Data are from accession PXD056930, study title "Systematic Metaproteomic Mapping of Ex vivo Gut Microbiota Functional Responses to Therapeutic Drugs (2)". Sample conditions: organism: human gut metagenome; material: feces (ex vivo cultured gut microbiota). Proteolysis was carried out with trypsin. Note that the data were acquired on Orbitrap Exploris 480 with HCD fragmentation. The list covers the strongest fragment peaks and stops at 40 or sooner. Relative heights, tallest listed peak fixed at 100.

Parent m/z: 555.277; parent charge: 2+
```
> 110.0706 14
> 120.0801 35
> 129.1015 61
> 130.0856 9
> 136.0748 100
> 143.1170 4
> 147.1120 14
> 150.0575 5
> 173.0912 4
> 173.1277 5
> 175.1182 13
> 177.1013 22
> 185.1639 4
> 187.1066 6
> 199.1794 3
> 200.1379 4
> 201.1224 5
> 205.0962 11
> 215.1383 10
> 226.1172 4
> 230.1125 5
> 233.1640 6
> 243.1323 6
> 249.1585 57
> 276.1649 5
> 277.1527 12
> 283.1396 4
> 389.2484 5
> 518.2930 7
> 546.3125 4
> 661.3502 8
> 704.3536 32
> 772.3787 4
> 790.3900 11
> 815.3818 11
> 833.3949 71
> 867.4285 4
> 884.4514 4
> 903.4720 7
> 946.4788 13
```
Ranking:
- YLEGEEITR | 99%
Theoretical neutral mass: 1108.5401 Da
Matched intensity: 56%
Cleavages seen: 7 of 8
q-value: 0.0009
Residues the ladder does not order: G4-E5
Assigned peaks: imm(Y) (136.0748) | y1 (175.1182) | int(IT) (215.1383) | int(LE) (243.1323) | a2 (249.1585) | y2 (276.1649) | b2 (277.1527) | y3 (389.2484) | y4 (518.2930) | y6 (704.3536) | y7-H2O (815.3818) | y7 (833.3949) | y8 (946.4788)